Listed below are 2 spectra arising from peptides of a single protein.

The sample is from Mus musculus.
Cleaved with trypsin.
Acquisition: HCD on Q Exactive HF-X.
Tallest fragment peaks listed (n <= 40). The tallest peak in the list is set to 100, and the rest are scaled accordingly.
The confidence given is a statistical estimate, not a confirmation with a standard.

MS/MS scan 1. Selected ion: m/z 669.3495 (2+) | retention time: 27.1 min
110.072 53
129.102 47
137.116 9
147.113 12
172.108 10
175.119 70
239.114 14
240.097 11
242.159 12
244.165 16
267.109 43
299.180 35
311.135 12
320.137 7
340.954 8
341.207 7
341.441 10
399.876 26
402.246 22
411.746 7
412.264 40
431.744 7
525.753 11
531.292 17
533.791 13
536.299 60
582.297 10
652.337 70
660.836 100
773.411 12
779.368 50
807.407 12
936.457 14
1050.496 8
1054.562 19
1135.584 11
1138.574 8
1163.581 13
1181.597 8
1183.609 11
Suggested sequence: HEAARLEENLR (0.99)
Fragment ions:
175.119 → y(1)
402.246 → y(3)
531.292 → y(4)
773.411 → y(6)
536.299 → y(9)^2+
267.109 → b(2)
807.407 → b(7)
936.457 → b(8)
1050.496 → b(9)
525.753 → b(9)^2+
1163.581 → b(10)
582.297 → b(10)^2+
1054.562 → y(9)-NH3
1183.609 → y(10)-NH3
320.137 → b(3)-H2O
239.114 → a(2)
1135.584 → a(10)
660.836 → prec-NH3^2+
299.180 → internal AAR
412.264 → internal AARL
110.072 → imm(H)

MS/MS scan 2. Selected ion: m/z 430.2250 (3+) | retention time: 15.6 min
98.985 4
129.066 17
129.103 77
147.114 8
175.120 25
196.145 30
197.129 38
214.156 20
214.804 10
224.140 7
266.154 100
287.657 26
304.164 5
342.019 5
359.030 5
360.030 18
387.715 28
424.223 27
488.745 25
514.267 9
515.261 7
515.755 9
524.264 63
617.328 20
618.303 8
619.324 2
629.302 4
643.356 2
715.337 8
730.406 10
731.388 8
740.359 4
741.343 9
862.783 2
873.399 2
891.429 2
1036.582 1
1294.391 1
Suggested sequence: QIASDKDARER (0.99)
Fragment ions:
175.120 → y(1)
304.164 → y(2)
266.154 → y(4)^2+
387.715 → y(6)^2+
488.745 → y(8)^2+
524.264 → y(9)^2+
629.302 → y(5)-NH3
515.261 → y(9)-H2O^2+
515.755 → y(9)-NH3^2+
224.140 → b(2)-H2O
740.359 → b(7)-H2O
741.343 → b(7)-NH3
214.156 → a(2)
424.223 → prec-H2O^3+

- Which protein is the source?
  Nuclear receptor corepressor 1 (Ncor1, Q60974).